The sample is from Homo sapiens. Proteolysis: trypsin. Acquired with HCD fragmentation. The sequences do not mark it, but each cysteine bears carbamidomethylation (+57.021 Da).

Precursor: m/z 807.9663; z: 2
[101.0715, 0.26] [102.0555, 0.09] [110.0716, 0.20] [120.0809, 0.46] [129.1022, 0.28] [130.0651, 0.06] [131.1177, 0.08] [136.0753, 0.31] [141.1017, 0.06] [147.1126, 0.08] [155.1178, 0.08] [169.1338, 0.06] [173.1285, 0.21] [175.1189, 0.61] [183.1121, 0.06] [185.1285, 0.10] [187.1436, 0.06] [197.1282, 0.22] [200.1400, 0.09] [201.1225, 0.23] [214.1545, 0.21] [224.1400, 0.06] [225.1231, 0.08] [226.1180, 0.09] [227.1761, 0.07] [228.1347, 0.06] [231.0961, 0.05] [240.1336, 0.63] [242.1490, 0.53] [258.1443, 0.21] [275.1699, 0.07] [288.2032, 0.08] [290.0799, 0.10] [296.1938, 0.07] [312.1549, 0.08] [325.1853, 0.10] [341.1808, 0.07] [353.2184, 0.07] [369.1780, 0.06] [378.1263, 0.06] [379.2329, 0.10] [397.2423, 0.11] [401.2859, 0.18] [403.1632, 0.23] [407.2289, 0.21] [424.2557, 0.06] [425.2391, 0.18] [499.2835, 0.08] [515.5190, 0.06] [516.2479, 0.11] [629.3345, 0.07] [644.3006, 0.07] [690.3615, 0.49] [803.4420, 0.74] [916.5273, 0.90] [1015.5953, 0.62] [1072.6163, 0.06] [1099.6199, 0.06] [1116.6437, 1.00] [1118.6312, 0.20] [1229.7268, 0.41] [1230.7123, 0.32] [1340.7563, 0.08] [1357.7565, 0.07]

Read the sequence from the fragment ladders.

The uncharged mass of the precursor at m/z 807.9663 (2+) is 1613.918 Da.

Take water plus a proton (19.018) as the start and read the y series from the C-terminus:
y1 175.1189: +156.1011 = R
y2 288.2032: +113.0843 = L/I
y3 401.2859: +113.0827 = L/I
y5 690.3615: +289.0756 = tentatively C(+57.02) + E, order unknown
y6 803.4420: +113.0805 = L/I
y7 916.5273: +113.0853 = L/I
y8 1015.5953: +99.0680 = V
y9 1116.6437: +101.0484 = T
y10 1229.7268: +113.0831 = L/I
Last y ion to MH+: 385.20 = an unresolved gap

Starting from a proton (1.007), the b series reads from the N-terminus:
b 258.1443: +257.1370 = tentatively E + K, or R + T, order unknown
b 499.2835: +241.1392 = tentatively L/I + Q, order unknown

From b 258.1443, y 1229.7268 and the neutral mass: 128.06 = Q

Putting the steps together: {257.1370}QLTVLL{289.0756}LLR. This is not a full sequence. Any L could be I.

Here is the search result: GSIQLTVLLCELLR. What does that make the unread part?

257.1370 Da is GSI, whose residues add up to 257.138.
289.0756 Da is C[+57.0215]E, whose residues add up to 289.073.
Total: 1613.917 Da calculated, 1613.918 Da from the precursor.

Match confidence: very strong, 99%
Ion assignments:
175.1189,y1
288.2032,y2
401.2859,y3
690.3615,y5
803.4420,y6
916.5273,y7
1015.5953,y8
1116.6437,y9
1229.7268,y10
258.1443,b3
499.2835,b5
1099.6199,y9-NH3
1340.7563,y11-NH3
240.1336,b3-H2O
369.1780,b4-NH3
173.1285,internal-SI-CO
183.1121,internal-SI-H2O
201.1225,internal-SI
214.1545,internal-IQ-CO
227.1761,internal-LL
242.1490,internal-IQ
290.0799,internal-CE
403.1632,internal-LCE
516.2479,internal-LLCE
101.0715,imm(Q)
102.0555,imm(E)